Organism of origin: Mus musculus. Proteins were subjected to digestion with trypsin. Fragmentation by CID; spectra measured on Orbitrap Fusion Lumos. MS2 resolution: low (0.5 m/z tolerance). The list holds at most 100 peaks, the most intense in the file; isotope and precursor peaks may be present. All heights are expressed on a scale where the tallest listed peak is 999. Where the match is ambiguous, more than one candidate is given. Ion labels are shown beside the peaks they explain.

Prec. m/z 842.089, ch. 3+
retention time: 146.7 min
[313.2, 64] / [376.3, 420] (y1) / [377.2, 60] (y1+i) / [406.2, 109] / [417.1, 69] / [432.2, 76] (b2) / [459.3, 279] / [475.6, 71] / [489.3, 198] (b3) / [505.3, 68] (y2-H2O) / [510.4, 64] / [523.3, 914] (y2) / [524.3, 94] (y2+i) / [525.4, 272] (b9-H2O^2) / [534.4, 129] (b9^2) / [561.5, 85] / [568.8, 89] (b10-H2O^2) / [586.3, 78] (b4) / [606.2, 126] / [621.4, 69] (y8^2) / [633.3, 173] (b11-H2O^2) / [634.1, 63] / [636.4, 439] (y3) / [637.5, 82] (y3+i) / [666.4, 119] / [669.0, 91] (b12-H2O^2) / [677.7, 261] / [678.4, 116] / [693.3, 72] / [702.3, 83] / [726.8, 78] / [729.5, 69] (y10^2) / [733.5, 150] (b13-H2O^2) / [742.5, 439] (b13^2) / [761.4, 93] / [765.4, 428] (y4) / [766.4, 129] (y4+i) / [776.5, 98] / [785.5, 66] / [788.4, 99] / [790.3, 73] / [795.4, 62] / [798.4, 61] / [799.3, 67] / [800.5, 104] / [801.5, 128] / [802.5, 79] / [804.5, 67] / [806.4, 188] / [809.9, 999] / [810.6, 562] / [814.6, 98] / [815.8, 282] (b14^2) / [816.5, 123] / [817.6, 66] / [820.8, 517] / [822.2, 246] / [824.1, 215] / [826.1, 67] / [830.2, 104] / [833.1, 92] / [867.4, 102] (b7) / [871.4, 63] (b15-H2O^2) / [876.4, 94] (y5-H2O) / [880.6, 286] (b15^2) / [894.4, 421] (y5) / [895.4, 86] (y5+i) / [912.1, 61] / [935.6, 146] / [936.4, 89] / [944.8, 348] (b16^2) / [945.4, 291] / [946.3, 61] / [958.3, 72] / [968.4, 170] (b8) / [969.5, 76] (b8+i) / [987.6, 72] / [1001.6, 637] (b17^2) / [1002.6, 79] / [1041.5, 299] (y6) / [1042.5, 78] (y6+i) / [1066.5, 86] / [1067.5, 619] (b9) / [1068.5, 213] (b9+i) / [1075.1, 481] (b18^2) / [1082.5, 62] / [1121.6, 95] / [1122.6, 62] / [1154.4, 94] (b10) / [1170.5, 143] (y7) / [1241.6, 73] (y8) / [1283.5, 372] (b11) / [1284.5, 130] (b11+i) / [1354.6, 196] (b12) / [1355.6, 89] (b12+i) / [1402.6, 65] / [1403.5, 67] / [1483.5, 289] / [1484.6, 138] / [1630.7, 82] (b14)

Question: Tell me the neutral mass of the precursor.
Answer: Applying (m/z − 1.00728) × 3 yields 2523.245 Da.

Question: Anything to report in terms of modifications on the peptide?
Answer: Yes. Modification entry: a TMT 6/10/11-plex tag on the N-terminus, oxidation on M18 and a TMT 6/10/11-plex tag on K19.

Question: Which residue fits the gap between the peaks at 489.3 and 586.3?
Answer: That is a gap of 97.0, so it matches proline (P) (residue mass 97.1).

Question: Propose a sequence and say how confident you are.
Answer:
1. (+229.16)-DSGPPPSTVSEAEFEEIM(+15.99)K(+229.16)	very strong

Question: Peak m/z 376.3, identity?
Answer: m/z 376.3, ion y1, the last residue (K), charge 1+.

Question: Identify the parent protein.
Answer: Cleavage and polyadenylation specificity factor subunit 7 (Cpsf7, Q8BTV2), residues 324 to 342.